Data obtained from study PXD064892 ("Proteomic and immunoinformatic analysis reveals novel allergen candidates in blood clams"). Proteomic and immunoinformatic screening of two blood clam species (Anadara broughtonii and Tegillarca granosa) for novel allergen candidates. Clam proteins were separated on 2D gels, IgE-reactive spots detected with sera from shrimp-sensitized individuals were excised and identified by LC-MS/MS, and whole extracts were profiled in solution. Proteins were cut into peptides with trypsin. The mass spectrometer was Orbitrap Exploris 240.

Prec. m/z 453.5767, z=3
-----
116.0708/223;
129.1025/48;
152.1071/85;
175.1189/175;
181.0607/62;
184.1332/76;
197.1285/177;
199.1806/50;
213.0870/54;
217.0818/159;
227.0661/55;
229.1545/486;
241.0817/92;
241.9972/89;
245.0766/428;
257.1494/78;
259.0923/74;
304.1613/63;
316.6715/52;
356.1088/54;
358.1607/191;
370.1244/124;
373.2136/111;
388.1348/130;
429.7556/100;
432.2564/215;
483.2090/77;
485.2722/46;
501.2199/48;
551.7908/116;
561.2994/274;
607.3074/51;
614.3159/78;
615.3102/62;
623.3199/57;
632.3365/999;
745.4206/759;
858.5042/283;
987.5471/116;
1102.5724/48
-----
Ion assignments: 632.3365 [y5+]; 745.4206 [y6+]; 229.1545 [a2+]; 245.0766 [int(DE)]; 858.5042 [y7+]; 561.2994 [y4+]; 432.2564 [y3+]; 358.1607 [int(DEL)]; 175.1189 [y1+]; 217.0818 [int(DE-CO)]; 388.1348 [int(E(me)DE)]; 370.1244 [int(E(me)DE-H2O)]; 987.5471 [y8+]; 551.7908 [y9++]; 373.2136 [y6++]; 429.7556 [y7++]; 241.0817 [int(E(me)D-H2O)]; 257.1494 [b2+]; 483.2090 [b4-H2O+]; 259.0923 [int(E(me)D)]; 304.1613 [y2+]; 615.3102 [y5-NH3+]; 623.3199 [y10++]; 227.0661 [int(DE-H2O)]; 316.6715 [y5++]; 1102.5724 [y9+]; 501.2199 [b4+]; 485.2722 [y8-H2O++]
Candidate: LE(me)DELLAEKER (90%)
Molecular formula: C58H99N15O22
Monoisotopic mass: 1357.7089 Da
Bond coverage: 10 of 10
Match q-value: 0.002
Measured neutral mass: 1357.708 Da